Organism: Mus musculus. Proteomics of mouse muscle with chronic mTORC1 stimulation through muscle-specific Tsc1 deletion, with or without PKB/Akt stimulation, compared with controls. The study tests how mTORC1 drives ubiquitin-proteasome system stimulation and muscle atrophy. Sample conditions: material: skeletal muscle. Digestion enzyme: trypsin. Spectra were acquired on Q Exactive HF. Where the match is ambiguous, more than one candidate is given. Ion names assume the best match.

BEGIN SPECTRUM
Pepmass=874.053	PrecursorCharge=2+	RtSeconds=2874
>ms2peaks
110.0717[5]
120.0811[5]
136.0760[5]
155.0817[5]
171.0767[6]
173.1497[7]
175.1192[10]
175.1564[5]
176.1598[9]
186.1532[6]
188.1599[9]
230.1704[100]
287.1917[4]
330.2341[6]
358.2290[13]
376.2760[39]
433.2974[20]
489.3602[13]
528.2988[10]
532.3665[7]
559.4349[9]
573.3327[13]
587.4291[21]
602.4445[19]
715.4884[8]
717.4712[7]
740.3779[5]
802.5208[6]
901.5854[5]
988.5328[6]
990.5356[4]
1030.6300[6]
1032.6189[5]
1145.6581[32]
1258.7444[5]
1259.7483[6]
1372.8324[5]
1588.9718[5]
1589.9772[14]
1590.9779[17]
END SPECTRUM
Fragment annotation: 230.1704 tag ion; 376.2760 y1; 489.3602 y2; 559.4349 a1; 573.3327 b6^2+; 587.4291 b1; 602.4445 y3; 715.4884 b2; 717.4712 y4; 802.5208 b3; 901.5854 b4; 1030.6300 b5; 1032.6189 y7; 1145.6581 b6; 1258.7444 b7; 1259.7483 b7 isotope
Rank 1: [TMT6plex]-K[TMT6plex]QSVEDILK[TMT6plex], 99%
Theoretical neutral mass: 1746.0860 Da
Explained intensity: 61%
Bonds covered: 8 of 8
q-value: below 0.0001
Protein: Phosphoglucomutase-1 (Pgm1, Q9D0F9)